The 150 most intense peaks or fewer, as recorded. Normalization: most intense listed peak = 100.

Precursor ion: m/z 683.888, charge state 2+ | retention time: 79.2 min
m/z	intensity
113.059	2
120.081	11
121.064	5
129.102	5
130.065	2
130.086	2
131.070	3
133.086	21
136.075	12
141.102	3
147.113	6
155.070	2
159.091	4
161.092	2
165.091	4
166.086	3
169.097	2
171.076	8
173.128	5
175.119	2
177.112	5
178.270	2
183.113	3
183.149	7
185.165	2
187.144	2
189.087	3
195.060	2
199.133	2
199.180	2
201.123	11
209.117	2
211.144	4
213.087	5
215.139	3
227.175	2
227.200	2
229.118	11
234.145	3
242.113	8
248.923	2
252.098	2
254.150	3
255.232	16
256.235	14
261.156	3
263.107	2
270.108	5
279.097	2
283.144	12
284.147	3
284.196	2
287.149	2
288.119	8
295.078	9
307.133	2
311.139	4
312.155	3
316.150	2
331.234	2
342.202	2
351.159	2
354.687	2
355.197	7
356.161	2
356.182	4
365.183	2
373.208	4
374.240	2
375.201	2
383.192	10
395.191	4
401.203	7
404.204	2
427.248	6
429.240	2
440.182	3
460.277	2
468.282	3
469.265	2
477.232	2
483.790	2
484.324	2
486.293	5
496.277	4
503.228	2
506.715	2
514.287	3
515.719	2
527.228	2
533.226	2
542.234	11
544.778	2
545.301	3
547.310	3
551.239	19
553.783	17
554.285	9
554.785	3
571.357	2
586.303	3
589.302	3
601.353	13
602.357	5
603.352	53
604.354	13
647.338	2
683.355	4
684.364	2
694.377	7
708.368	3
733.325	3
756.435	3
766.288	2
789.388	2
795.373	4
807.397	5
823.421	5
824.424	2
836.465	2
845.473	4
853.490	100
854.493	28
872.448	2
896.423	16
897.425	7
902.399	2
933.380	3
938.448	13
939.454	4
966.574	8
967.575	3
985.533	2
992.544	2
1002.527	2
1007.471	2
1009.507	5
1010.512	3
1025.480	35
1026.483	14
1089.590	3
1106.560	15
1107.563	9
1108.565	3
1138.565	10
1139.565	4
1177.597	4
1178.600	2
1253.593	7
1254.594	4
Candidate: EGTLLPGQSPVLR
Est. probability: 99%
Calculated monoisotopic mass: 1365.7616 Da; Matched intensity: 23%; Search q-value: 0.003; Precursor neutral mass: 1365.761 Da; Peptide ends: one end was not made by the enzyme
Peak labels: 175.119 y1; 484.324 y4; 571.357 y5; 756.435 y7; 853.490 y8; 427.248 y8++; 966.574 y9; 483.790 y9++; 288.119 b3; 401.203 b4; 514.287 b5; 836.465 y8-NH3; 270.108 b3-H2O; 383.192 b4-H2O; 496.277 b5-H2O; 373.208 a4; 486.293 a5; 854.493 y8 13C; 967.575 y9 13C

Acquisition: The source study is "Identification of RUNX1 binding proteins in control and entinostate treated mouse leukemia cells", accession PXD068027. Organism of origin: Mus musculus. Sample conditions: strain: CM+ leukemia cells (Cbfb+/56M, Mx1-Cre+), mixed C57BL/6;129S background; material: leukemia cells, nuclear lysate; health: acute myeloid leukemia; treatment: entinostat; time: 24 h; extract: anti-RUNX1 immunoprecipitation. Digestion protease: trypsin. Spectra from Orbitrap Fusion Lumos, fragmentation method HCD.